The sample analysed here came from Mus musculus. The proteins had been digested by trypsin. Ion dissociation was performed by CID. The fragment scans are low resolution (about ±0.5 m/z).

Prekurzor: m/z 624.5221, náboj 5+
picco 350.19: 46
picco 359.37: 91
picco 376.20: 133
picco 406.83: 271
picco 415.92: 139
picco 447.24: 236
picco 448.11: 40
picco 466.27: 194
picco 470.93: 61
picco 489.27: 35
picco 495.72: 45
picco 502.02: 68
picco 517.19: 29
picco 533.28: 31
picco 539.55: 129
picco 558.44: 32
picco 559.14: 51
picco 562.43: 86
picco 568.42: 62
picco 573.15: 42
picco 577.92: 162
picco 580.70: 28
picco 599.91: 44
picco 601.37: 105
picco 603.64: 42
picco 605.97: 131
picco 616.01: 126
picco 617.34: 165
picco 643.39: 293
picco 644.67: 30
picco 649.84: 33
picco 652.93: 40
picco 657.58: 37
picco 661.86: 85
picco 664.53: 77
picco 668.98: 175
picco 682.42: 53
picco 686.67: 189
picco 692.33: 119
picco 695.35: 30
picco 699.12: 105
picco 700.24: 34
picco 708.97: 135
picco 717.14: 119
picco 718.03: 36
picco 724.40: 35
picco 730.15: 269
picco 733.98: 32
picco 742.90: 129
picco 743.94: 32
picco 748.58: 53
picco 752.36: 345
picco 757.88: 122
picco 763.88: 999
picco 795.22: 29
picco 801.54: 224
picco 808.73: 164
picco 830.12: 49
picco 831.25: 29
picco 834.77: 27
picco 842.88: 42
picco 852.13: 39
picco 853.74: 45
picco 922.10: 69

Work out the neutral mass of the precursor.
The calculation (m/z − 1.00728) × 5 returns 3117.574 Da.

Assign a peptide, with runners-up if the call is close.
#1 [TMT6plex]-DGDVTITNDGATILSMMDVDHQIAK[TMT6plex] | 99%

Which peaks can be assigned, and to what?
- y1, 376.20
- y2, 447.24
- y8 2+, 577.92
- y9 2+, 643.39
- y10 2+, 708.97
- y18 3+, 730.15
- y19 3+, 763.88
- y20 3+, 801.54
- b3, 517.19
- b4, 616.01
- b5, 717.14
- b13-H2O 2+, 742.90
- b13 2+ or y11 2+, 752.36
- y12 2+ or b14 2+, 808.73
- y2 13C, 448.11
- b5 13C, 718.03

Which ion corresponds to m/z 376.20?
m/z 376.20 is y1: the last residue (K), charge 1+.

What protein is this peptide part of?
T-complex protein 1 subunit epsilon (Cct5, P80316), residues 65 to 89.

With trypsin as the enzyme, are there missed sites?
None were missed.

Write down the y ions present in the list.
y1, y2, y8, y9, y10, y18, y19 and y20.